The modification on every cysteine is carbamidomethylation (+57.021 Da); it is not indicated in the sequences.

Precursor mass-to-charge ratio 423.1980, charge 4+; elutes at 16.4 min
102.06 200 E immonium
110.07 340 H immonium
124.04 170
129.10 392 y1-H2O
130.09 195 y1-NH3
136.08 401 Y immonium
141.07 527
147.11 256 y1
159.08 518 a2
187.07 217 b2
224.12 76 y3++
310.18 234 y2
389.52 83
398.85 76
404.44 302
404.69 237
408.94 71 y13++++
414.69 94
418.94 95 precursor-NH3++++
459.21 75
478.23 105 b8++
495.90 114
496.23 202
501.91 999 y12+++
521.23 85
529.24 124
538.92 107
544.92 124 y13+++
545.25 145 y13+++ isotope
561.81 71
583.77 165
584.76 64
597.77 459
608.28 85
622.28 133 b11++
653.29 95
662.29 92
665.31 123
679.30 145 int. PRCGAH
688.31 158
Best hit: GEAQRCPRCGAHYK (prob. 90%)
Modifications: only the fixed ones; Monoisotopic mass: 1688.7624 Da; Backbone bonds with an ion: 6 of 13; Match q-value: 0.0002; Protein match: Cytochrome c oxidase subunit 5B, mitochondrial (COX5B, P10606); Species: Homo sapiens; Observed mass: 1688.763 Da

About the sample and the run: The sample analysed here came from Homo sapiens. Sample conditions: material: brain; extract: sarkosyl-insoluble fraction; method: label-free LC-MS/MS, Q Exactive Plus. Digestion protease: trypsin. Precursors were fragmented using HCD.